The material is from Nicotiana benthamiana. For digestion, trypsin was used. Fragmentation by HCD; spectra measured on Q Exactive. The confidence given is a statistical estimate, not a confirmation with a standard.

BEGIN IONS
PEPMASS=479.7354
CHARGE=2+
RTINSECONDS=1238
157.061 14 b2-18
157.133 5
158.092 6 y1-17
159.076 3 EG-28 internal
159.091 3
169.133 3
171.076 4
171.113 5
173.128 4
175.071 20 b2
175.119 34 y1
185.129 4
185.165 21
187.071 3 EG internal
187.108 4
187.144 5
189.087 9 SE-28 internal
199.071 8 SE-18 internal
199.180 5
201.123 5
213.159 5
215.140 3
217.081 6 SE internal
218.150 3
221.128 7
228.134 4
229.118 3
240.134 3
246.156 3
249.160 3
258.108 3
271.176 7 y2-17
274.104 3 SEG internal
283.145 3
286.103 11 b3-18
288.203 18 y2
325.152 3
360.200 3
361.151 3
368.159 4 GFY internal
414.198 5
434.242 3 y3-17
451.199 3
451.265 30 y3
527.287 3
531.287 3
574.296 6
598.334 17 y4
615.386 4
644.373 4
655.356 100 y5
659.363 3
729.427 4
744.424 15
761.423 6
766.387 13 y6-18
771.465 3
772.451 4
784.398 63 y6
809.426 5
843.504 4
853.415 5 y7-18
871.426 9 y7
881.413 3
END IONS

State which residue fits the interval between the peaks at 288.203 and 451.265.
Peak-to-peak difference 163.062; matches tyrosine (Y), residue mass 163.063.

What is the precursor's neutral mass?
Computed: 957.456 Da. Method: (m/z − 1.00728) × 2.

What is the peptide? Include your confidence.
SSEGFYIR
Confidence: 99%

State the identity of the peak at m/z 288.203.
That peak, m/z 288.203, is y2: the last 2 residues (IR), charge 1+.